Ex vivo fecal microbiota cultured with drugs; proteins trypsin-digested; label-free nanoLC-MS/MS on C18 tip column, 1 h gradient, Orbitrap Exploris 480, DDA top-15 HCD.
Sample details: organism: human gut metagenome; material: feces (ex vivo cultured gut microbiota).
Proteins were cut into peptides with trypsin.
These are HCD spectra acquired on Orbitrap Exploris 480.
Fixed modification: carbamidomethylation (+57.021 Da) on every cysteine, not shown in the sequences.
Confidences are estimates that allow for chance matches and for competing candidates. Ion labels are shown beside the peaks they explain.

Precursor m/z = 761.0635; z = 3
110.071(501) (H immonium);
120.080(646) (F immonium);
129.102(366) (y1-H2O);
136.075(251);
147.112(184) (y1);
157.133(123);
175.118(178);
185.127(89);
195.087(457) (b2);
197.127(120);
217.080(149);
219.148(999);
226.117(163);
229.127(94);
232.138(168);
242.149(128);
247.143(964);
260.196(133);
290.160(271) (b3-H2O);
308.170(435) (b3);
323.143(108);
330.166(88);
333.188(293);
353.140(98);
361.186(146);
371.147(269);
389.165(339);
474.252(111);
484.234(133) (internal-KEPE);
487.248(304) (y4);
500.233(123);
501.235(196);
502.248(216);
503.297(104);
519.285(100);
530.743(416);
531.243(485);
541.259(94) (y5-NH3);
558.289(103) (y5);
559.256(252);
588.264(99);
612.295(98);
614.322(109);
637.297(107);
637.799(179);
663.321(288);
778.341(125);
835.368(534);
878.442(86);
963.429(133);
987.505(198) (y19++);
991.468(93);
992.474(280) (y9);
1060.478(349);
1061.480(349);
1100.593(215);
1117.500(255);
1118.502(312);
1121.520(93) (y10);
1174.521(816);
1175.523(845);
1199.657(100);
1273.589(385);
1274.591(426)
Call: HGIPVIGFGPGKEPEAHAPNEK
How sure: 90%
Modifications: none | Formula: C103H157N29O30 | Error: +1.6 ppm | Backbone bonds with an ion: 7 of 21 | Neutral mass: 2280.169 Da | Order taken from the database: H1-G2, P4-K12, P14-H17, P19-E21
Apparently also in the isolation window: FVVGGPQGDCGLTGR, 2+, precursor 760.37. Ions: 175.118 y1 | 232.138 y2 | 247.143 b2 | 333.188 y3 | 663.321 y6 | 835.368 y8 | 963.429 y9 | 1060.478 y10 | 1117.500 y11 | 1174.521 y12 | 1273.589 y13